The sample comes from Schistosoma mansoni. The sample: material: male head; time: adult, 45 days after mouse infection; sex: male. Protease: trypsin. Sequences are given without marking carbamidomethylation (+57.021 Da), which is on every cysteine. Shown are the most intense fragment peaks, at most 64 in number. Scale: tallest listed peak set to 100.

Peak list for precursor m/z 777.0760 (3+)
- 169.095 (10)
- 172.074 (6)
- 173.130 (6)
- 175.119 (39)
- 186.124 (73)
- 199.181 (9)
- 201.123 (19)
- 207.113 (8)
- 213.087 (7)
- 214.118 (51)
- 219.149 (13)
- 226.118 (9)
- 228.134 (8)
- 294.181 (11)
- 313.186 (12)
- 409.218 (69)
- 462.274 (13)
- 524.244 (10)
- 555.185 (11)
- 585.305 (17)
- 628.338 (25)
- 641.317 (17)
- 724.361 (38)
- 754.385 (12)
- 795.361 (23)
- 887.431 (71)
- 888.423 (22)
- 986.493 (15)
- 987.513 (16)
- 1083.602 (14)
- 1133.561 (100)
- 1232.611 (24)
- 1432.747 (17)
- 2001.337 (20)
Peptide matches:
#1 NVVSGGAAGALSLVFVYSLDYAR, probability 0.99
Explained intensity: 64%; Precursor neutral mass: 2328.206 Da
Fragment ions: y9 at 1133.561, a2 at 186.124, y7 at 887.431, y3 at 409.218, b2 at 214.118, y1 at 175.119, y6 at 724.361, int. LS at 201.123, y12 at 1432.747, y8 at 986.493, b3 at 313.186, y4 at 524.244, int. LS-CO at 173.130